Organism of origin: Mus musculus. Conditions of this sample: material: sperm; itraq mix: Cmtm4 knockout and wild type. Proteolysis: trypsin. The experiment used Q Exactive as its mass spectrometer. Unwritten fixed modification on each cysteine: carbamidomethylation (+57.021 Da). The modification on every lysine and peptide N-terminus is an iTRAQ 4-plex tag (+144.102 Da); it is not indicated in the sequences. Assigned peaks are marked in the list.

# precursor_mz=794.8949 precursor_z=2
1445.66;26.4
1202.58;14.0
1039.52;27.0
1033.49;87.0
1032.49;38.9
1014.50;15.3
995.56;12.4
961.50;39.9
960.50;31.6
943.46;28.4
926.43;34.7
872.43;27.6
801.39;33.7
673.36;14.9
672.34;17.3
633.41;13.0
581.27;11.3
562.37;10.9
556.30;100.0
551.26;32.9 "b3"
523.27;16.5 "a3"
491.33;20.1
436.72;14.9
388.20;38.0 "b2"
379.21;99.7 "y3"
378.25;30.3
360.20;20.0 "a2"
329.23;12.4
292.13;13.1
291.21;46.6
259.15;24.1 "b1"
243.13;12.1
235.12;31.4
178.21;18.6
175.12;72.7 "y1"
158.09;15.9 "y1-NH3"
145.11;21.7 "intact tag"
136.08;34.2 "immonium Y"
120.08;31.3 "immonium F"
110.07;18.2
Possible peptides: {"NEYIGEFVNGFR": 0.90}
Formula: C70[13C]3H105N18[15N]O21 | Precursor mass error: -3.2 ppm | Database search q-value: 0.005 | Species: Mus musculus